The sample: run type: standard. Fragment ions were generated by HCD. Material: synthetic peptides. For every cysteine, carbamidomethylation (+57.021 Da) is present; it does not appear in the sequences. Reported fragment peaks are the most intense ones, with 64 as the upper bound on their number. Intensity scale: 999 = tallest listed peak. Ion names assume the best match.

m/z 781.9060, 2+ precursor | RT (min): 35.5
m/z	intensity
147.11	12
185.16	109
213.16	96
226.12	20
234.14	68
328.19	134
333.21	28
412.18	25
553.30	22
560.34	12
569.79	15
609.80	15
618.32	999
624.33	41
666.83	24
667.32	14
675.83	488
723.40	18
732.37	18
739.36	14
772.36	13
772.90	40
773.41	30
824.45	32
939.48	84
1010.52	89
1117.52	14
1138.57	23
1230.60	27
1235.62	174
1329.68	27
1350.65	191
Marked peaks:
  147.11 y1
  234.14 y2
  333.21 y3
  560.34 y5
  723.40 y6
  824.45 y7
  939.48 y8
  1010.52 y9
  1138.57 y10
  569.79 y10²⁺
  1235.62 y11
  618.32 y11²⁺
  1350.65 y12
  675.83 y12²⁺
  732.37 y13²⁺
  213.16 b2
  328.19 b3
  553.30 b5
  624.33 b6
  739.36 b7
  1117.52 b10
  1230.60 b11
  1329.68 b12
  609.80 y11-NH3²⁺
  666.83 y12-H2O²⁺
  667.32 y12-NH3²⁺
  185.16 a2
  772.90 precursor-H2O²⁺
  226.12 internal-PQ
  412.18 internal-DPQA
Candidate sequences:
1. VIDPQADTYNLVSK (0.99)
Calculated mass: 1561.7988 Da; Error: -0.9 ppm; Matched intensity: 99%; Bond coverage: 13 of 13; Residues the ladder does not order: none